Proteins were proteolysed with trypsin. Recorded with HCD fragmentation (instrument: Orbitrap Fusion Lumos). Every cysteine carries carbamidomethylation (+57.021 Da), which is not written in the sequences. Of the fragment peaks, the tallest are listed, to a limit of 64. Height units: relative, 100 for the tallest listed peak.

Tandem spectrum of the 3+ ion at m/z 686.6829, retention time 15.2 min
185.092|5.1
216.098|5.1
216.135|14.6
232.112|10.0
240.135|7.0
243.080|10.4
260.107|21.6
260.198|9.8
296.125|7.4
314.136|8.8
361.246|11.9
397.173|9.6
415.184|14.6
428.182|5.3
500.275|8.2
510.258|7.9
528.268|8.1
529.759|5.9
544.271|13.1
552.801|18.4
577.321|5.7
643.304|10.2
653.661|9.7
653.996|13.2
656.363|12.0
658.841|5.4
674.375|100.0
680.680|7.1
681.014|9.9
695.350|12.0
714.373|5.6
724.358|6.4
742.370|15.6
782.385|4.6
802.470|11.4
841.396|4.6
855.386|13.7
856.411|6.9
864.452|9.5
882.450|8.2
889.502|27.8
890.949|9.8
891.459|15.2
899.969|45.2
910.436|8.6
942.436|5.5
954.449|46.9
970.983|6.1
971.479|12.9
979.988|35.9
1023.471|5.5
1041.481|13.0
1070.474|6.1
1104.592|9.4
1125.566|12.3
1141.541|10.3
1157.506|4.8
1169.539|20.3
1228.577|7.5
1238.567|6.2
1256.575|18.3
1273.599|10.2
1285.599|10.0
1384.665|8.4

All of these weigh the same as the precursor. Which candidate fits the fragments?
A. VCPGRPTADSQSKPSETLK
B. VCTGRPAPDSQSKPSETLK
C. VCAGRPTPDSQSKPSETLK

The answer is VCAGRPTPDSQSKPSETLK, option C. b and y ion matches: 16 for A, 18 for B and 20 for C.

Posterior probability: 99%
Annotated peaks: y2 = 260.198; y3 = 361.246; y5 = 577.321; y6 = 674.375; y7 = 802.470; y8 = 889.502; y10 = 1104.592; y10 2+ = 552.801; y12 2+ = 658.841; y16 2+ = 864.452; y17 2+ = 899.969; y18 2+ = 979.988; y18 3+ = 653.661; b2 = 260.107; b5 = 544.271; b7 = 742.370; b9 = 954.449; b10 = 1041.481; b11 = 1169.539; b12 = 1256.575; b13 = 1384.665; y6-H2O = 656.363; y9-H2O 2+ = 500.275; y17-NH3 2+ = 891.459; y18-H2O 2+ = 970.983; y18-NH3 2+ = 971.479; b7-H2O = 724.358; b10-H2O = 1023.471; b12-H2O = 1238.567; a2 = 232.112; a7 = 714.373; a11 = 1141.541; a12 = 1228.577; parent-H2O 3+ = 680.680; parent-NH3 3+ = 681.014; int. PS = 185.092; int. SQ = 216.098; int. SK = 216.135; int. TPD-H2O = 296.125; int. TPD = 314.136; int. PSET = 415.184; int. PDSQ = 428.182; int. PSETL = 528.268; int. PDSQSK = 643.304; y18 3+ iso1 = 653.996